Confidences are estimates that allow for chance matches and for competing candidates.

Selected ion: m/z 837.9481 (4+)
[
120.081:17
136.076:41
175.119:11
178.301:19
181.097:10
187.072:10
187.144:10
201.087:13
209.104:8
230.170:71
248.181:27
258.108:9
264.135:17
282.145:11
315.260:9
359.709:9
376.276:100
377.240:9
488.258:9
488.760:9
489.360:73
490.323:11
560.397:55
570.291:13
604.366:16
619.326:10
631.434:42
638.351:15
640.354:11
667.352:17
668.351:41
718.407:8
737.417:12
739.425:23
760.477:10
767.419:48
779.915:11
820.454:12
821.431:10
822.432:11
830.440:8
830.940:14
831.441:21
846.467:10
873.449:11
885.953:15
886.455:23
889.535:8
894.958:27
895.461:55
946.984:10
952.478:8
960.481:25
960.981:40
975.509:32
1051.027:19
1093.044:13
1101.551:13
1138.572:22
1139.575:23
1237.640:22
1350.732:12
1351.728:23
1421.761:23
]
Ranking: {"(tmt)-FLNNQEYVLAHTEMPTTLEGAEAAIK(tmt)": "99%"}
Mods: a TMT 6/10/11-plex tag on the N-terminus and a TMT 6/10/11-plex tag on K26 | Chemical formula: C144[13C]8H240N34[15N]2O46S | Monoisotopic mass: 3347.7477 Da | Precursor mass error: +4.6 ppm | Bonds covered: 19 of 25 | Observed mass: 3347.763 Da | Residues the ladder does not order: P15-A21
Peak labels:
[
120.081:17 (F immonium)
136.076:41 (Y immonium)
175.119:11 (?)
178.301:19 (?)
181.097:10 (?)
187.072:10 (internal EG)
187.144:10 (?)
201.087:13 (internal AE)
209.104:8 (internal AH)
230.170:71 (intact tag)
248.181:27 (?)
258.108:9 (internal QE)
264.135:17 (?)
282.145:11 (?)
315.260:9 (?)
359.709:9 (?)
376.276:100 (y1)
377.240:9 (b1)
488.258:9 (?)
488.760:9 (?)
489.360:73 (y2)
490.323:11 (b2)
560.397:55 (y3)
570.291:13 (?)
604.366:16 (b3)
619.326:10 (?)
631.434:42 (y4)
638.351:15 (?)
640.354:11 (?)
667.352:17 (?)
668.351:41 (?)
718.407:8 (b4)
737.417:12 (?)
739.425:23 (?)
760.477:10 (y5)
767.419:48 (?)
779.915:11 (b11++)
820.454:12 (?)
821.431:10 (b12-H2O++)
822.432:11 (?)
830.440:8 (b12++)
830.940:14 (b12++ iso1)
831.441:21 (b12++ iso2)
846.467:10 (b5)
873.449:11 (?)
885.953:15 (b13-H2O++)
886.455:23 (b13-NH3++)
889.535:8 (?)
894.958:27 (b13++)
895.461:55 (b13++ iso1)
946.984:10 (?)
952.478:8 (?)
960.481:25 (b14++)
960.981:40 (b14++ iso1)
975.509:32 (b6)
1051.027:19 (b16-NH3++)
1093.044:13 (?)
1101.551:13 (b17-NH3++)
1138.572:22 (b7)
1139.575:23 (b7 iso1)
1237.640:22 (b8)
1350.732:12 (b9)
1351.728:23 (?)
1421.761:23 (b10)
]

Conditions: The sample comes from Mus musculus. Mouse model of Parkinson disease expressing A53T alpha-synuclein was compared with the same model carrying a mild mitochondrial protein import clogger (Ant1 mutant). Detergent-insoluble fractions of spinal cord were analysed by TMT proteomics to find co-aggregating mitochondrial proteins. Recorded for this sample: material: spinal cord, Triton X-100 insoluble fraction; extract: 0.5% Triton X-100 insoluble fraction. The digest was prepared with trypsin. The mass spectrometer used for acquisition was Orbitrap Fusion Lumos.